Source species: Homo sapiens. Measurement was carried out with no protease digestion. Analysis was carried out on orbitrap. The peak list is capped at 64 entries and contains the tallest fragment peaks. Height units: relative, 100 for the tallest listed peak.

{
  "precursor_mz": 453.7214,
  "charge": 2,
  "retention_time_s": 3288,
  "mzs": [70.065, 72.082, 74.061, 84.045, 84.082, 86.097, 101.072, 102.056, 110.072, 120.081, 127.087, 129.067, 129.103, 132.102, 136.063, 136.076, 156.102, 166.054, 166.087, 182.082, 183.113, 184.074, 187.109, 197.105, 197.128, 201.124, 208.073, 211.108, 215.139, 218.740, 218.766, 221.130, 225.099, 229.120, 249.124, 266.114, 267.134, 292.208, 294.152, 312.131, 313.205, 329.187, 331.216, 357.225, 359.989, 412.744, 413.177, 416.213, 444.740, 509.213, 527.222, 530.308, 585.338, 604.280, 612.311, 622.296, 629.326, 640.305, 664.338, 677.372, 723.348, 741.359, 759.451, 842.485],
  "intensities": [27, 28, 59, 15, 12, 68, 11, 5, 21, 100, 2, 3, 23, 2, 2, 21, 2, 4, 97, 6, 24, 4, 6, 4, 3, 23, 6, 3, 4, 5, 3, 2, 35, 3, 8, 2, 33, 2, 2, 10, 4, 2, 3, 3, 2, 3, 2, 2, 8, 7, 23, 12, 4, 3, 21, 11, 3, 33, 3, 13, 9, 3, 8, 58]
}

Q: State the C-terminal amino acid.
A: Phenylalanine (F).

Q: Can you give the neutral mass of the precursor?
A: A neutral mass of 905.428 Da follows from (m/z − 1.00728) × 2.

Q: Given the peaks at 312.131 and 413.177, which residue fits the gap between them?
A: The step is 101.046; threonine (T) has residue mass 101.048 and matches it.

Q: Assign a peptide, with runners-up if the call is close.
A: SHSTGGLTF
Reliability: very strong
Also possible: none found

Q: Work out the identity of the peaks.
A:
ion	m/z
y1	166.09
y2	267.13
b2	225.10
b3	312.13
b4	413.18
b6	527.22
b7	640.31
b8	741.36
y2-H2O	249.12
y7-H2O	664.34
b6-H2O	509.21
b7-H2O	622.30
b8-H2O	723.35
a2	197.11
a7	612.31
LT-H2O internal	197.13
LT internal	215.14
imm T	74.06
imm L/I	86.10
imm H	110.07
imm F	120.08